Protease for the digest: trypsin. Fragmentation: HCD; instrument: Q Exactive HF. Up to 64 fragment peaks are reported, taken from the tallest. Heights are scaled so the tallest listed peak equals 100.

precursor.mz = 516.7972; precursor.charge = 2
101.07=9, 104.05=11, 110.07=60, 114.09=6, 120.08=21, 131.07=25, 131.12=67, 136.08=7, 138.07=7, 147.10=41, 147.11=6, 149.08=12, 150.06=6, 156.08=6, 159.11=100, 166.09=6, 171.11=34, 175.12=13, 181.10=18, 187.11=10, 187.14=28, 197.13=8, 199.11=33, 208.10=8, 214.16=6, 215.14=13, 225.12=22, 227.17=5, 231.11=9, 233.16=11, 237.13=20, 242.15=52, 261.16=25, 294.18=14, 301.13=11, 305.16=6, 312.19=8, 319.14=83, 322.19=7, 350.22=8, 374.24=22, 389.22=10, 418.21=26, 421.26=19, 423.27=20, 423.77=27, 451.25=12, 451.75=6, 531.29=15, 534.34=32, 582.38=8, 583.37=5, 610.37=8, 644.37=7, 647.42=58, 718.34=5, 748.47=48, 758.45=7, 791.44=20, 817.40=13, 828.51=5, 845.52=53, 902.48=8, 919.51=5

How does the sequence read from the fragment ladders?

Precursor m/z = 516.7972, charge = 2+, neutral mass = 1031.580 Da.

y ions, from the C-terminus, starting at water plus a proton (19.018):
y2 319.14: +300.12 = possibly H + Y, or N + W (order not shown)
y3 418.21: +99.07 = V
y4 531.29: +113.08 = L/I
y5 644.37: +113.08 = L/I
y6 791.44: +147.07 = F
y7 919.51: +128.07 = Q
Gap from the last y ion to MH+: 113.08 = L/I

b series, read from the N-terminus, starting from a proton (1.007):
b2 242.15: +241.14 = possibly L/I + Q (order not shown)
b3 389.22: +147.07 = F

Result: LQFLLV{300.12}, incomplete where a mass is shown. Read L as L or I.

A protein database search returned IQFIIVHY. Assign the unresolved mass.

300.12 = HY (calculated 300.122)
Total: 1031.580 Da calculated, 1031.580 Da from the precursor.

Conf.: firm
Peak assignments:
imm(Q) 101.07
imm(H) 110.07
imm(F) 120.08
imm(Y) 136.08
a(2) 214.16
b(2)-NH3 225.12
b(2) 242.15
y(2)-H2O 301.13
y(2) 319.14
int(IVH) 350.22
int(FII) 374.24
b(3) 389.22
y(3) 418.21
y(7)-NH3^2 451.75
y(4) 531.29
y(5) 644.37
y(6) 791.44
y(7)-NH3 902.48
y(7) 919.51